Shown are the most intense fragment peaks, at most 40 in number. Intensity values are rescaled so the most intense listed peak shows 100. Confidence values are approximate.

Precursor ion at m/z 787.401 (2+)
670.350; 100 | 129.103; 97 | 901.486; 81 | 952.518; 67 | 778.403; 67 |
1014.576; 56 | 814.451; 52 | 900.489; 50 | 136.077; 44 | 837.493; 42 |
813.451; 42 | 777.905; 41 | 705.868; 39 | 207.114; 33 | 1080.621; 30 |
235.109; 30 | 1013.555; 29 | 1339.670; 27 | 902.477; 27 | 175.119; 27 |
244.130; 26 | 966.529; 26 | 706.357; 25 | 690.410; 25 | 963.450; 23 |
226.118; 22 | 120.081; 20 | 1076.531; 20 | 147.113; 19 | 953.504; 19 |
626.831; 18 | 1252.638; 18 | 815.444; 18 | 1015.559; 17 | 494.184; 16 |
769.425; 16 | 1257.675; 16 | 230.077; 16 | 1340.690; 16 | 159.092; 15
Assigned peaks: 175.119: y1 | 690.410: y6 | 837.493: y7 | 952.518: y8 | 1080.621: y9 | 1252.638: y11 | 626.831: y11 2+ | 1339.670: y12 | 670.350: y12 2+ | 705.868: y13 2+ | 235.109: b2 | 494.184: b5 | 207.114: a2 | 778.403: precursor-H2O 2+ | 244.130: DK internal | 120.081: immonium F | 136.077: immonium Y
Assignment: YASGDKDFTSILTR
Estimated probability: 0.99
Modified residues: none
Molecular formula: C69H108N18O24
Theoretical neutral mass: 1572.7784 Da
Bond coverage: 8 of 13
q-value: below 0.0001
Protein match: Extracellular ligand-binding receptor (DEACI_0435, A0A8S0XAH4)
Order not shown by the fragments: G4-D5, T9-T13

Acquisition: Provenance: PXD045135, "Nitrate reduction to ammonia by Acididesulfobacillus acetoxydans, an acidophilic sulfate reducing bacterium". The sample material stems from Acididesulfobacillus acetoxydans. Digestion: trypsin. Instrument used: Orbitrap Exploris 480. Fragmentation used: HCD.